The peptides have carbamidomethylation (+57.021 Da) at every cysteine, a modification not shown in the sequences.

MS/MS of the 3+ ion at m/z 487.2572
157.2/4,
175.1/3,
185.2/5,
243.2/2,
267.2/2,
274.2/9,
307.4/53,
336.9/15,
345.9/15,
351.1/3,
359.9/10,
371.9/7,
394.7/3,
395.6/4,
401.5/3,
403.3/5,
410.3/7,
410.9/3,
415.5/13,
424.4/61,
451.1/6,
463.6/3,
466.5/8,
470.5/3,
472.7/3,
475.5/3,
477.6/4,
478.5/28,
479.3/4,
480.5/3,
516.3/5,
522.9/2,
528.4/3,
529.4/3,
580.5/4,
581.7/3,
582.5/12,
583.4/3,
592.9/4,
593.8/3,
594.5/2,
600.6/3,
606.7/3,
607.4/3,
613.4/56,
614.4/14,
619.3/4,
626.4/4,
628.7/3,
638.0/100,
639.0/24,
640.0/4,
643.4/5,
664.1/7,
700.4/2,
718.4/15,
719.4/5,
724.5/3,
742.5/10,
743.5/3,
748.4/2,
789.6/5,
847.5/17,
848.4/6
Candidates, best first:
- FGKNDGVEPLEVR | very high
Formula: C64H102N18O21
Calculated monoisotopic mass: 1458.7467 Da
Intensity explained: 49%
Bonds covered: 7 of 12
Measured neutral mass: 1458.750 Da
Ion assignments:
157.2/4 = y1-H2O,
175.1/3 = y1,
185.2/5 = unknown,
243.2/2 = unknown,
267.2/2 = unknown,
274.2/9 = y2,
307.4/53 = y5++,
336.9/15 = unknown,
345.9/15 = unknown,
351.1/3 = unknown,
359.9/10 = b7++,
371.9/7 = y6++,
394.7/3 = unknown,
395.6/4 = unknown,
401.5/3 = unknown,
403.3/5 = y3,
410.3/7 = unknown,
410.9/3 = unknown,
415.5/13 = b8-H2O++,
424.4/61 = b8++,
451.1/6 = unknown,
463.6/3 = unknown,
466.5/8 = unknown,
470.5/3 = unknown,
472.7/3 = unknown,
475.5/3 = unknown,
477.6/4 = unknown,
478.5/28 = unknown,
479.3/4 = unknown,
480.5/3 = unknown,
516.3/5 = y4,
522.9/2 = unknown,
528.4/3 = unknown,
529.4/3 = b10++,
580.5/4 = unknown,
581.7/3 = unknown,
582.5/12 = unknown,
583.4/3 = unknown,
592.9/4 = unknown,
593.8/3 = unknown,
594.5/2 = unknown,
600.6/3 = unknown,
606.7/3 = unknown,
607.4/3 = unknown,
613.4/56 = y5,
614.4/14 = y5 13C,
619.3/4 = b6,
626.4/4 = unknown,
628.7/3 = unknown,
638.0/100 = unknown,
639.0/24 = unknown,
640.0/4 = unknown,
643.4/5 = b12++,
664.1/7 = unknown,
700.4/2 = b7-H2O,
718.4/15 = b7,
719.4/5 = b7 13C,
724.5/3 = unknown,
742.5/10 = y6,
743.5/3 = y6 13C,
748.4/2 = unknown,
789.6/5 = unknown,
847.5/17 = b8,
848.4/6 = b8 13C

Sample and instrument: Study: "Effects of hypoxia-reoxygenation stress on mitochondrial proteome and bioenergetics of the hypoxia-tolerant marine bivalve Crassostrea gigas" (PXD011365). organism=Magallana gigas. Sample conditions: material: gill mitochondria; extract: phosphoprotein-enriched mitochondrial proteins. Digestion of the proteins employed trypsin. Low-resolution MS/MS; allow 0.5 m/z on fragment masses.